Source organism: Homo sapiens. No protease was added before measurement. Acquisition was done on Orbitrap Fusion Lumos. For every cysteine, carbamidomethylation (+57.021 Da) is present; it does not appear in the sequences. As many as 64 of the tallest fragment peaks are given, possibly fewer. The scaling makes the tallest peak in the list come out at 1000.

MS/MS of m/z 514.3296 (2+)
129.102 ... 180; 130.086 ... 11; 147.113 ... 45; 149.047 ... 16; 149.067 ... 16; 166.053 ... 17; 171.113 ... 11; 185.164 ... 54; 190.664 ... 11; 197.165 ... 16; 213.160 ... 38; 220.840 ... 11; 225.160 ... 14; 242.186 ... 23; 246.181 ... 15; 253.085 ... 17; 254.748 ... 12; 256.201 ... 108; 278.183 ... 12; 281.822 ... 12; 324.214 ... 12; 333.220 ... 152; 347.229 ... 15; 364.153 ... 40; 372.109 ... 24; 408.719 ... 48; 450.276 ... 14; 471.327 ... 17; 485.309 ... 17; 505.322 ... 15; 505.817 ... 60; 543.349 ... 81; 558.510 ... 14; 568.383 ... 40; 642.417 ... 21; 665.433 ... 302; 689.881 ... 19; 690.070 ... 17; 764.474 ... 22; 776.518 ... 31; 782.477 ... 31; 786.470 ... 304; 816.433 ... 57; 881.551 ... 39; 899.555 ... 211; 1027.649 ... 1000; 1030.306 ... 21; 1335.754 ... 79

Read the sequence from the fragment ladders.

Precursor m/z 514.3296 at 2+ works out to 1026.645 Da neutral mass.

y series from the C-terminal end, starting value H2O + H+ (19.018):
y1 147.113: +128.095 = K
y2 246.181: +99.068 = V
y3 347.229: +101.048 = T
y5 543.349: +196.120 = possibly P + V (order not shown)
y6 642.417: +99.068 = V
y8 786.470: +144.053 = possibly G + S (order not shown)
y9 899.555: +113.085 = L/I
The whole peptide (MH+) lies 128.10 above the last y ion, matching K

b series, reading in from the N-terminus, initial value a proton (1.007):
b2 242.186: +241.179 = possibly K + L/I (order not shown)
b? 485.309: +243.123 = possibly D + K, or R + S (order not shown)
b? 782.477: +297.168 = residues left unassigned
b? 881.551: +99.074 = V
What remains between the final b ion and the whole peptide (MH+, less water)? 128.09 = K

From these steps alone: KL[144.053 Da]V[196.120 Da]TVK. Each L may be isoleucine.

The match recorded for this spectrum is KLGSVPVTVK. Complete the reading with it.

144.053 = GS (calculated 144.053)
196.120 = PV (calculated 196.121)
The whole peptide comes to 1026.644 Da, against 1026.645 measured.

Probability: 99%
Peak assignments: 1027.65 -> precursor | 786.47 -> y8 | 899.56 -> y9 | 129.10 -> y1-H2O | 543.35 -> y5 | 505.82 -> precursor-NH3^2 | 147.11 -> y1 | 881.55 -> b9 | 782.48 -> b8 | 242.19 -> b2 | 642.42 -> y6 | 485.31 -> b5 | 246.18 -> y2 | 505.32 -> precursor-H2O^2 | 347.23 -> y3 | 225.16 -> b2-NH3 | 130.09 -> y1-NH3